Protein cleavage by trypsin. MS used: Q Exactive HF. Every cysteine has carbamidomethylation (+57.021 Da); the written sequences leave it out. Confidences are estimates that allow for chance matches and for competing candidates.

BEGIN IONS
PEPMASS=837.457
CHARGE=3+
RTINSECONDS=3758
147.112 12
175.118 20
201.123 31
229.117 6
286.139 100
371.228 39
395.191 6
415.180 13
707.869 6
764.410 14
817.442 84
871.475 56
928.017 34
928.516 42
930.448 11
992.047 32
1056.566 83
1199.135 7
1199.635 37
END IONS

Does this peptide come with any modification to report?
No, nothing to report.

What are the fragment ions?
y1: 147.112
y7: 817.442
y10: 1056.566
y13(2+): 707.869
y14(2+): 764.410
y16(2+): 871.475
y17(2+): 928.017
y18(2+): 992.047
y22(2+): 1199.135
b3: 286.139
internal IS: 201.123
internal DI: 229.117
internal PPAE: 395.191
internal GDIE: 415.180
y17(2+) iso1: 928.516

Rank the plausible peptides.
IGDIEQLTIISRDPAAPPAEYIK
Confidence in the match: 90%
Next best: none

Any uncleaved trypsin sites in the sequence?
1 left uncut: after R12.

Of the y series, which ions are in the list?
y1, y7, y10, y13, y14, y16, y17, y18 and y22.

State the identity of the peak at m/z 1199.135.
The m/z 1199.135 peak is y22(2+), meaning the last 22 residues (GDIEQLTIISRDPAAPPAEYIK), charge 2+.